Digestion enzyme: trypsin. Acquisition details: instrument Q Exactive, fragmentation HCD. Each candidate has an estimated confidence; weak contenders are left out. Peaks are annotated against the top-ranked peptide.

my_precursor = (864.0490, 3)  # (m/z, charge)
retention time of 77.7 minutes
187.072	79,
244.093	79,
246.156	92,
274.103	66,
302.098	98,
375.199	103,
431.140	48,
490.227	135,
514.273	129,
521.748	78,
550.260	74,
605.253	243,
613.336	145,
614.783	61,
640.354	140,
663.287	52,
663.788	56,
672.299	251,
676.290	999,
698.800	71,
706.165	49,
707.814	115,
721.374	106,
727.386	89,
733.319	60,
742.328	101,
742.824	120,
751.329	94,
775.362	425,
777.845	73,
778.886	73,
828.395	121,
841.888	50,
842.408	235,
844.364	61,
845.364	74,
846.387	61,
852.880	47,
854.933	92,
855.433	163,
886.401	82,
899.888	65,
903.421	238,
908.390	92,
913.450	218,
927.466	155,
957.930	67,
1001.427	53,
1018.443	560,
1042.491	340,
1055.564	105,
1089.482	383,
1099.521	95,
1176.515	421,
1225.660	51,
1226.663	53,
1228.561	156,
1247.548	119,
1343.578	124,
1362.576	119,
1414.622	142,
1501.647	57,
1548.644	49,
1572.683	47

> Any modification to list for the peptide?
None.

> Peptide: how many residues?
It contains 24 residues.

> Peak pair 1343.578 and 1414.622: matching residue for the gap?
The spacing comes out at 71.044. That corresponds to alanine (A), residue mass 71.037.

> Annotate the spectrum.
246.156 (y2+ +AR); 375.199 (y3+ +E); 490.227 (y4+ +D); 605.253 (y5+ +D); 676.290 (y6+ +A); 775.362 (y7+ +V); 903.421 (y8+ +Q); 1018.443 (y9+ +D); 1089.482 (y10+ +A); 1176.515 (y11+ +S); 1247.548 (y12+ +A); 1362.576 (y13+ +D); 1548.644 (y15+ +GE); 640.354 (b5+); 727.386 (b6+ +S); 842.408 (b7+ +D); 913.450 (b8+ +A); 1042.491 (b9+ +E); 521.748 (b9++); 1099.521 (b10+ +G); 550.260 (b10++); 1228.561 (b11+ +E); 614.783 (b11++); 1343.578 (b12+ +D); 672.299 (b12++); 1414.622 (b13+ +A); 707.814 (b13++); 1501.647 (b14+ +S); 751.329 (b14++); 1572.683 (b15+ +A); 844.364 (b16++ +D); 908.390 (b17++ +Q); 957.930 (b18++ +V); 886.401 (y8-NH3+); 1001.427 (y9-NH3+); 663.287 (b12-H2O++); 663.788 (b12-NH3++); 698.800 (b13-H2O++); 742.328 (b14-H2O++); 742.824 (b14-NH3++); 777.845 (b15-H2O++); 899.888 (b17-NH3++); 187.072 (internal DA); 244.093 (internal DQ); 274.103 (internal SDA); 302.098 (internal GED); 431.140 (internal EGED)

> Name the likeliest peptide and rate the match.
{"LRQNQSDAEGEDASADQVADDEAR": "confident, 99%"}

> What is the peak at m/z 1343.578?
m/z: 1343.578 | Ion: b12+ | Description: the first 12 residues (LRQNQSDAEGED), charge 1+

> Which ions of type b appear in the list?
b5, b6, b7, b8, b9, b10, b11, b12, b13, b14, b15, b16, b17 and b18.

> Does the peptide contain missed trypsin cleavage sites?
Yes; the enzyme missed 1, after R2.

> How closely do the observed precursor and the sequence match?
The computed m/z is 864.0464; the error is therefore +3.0 ppm.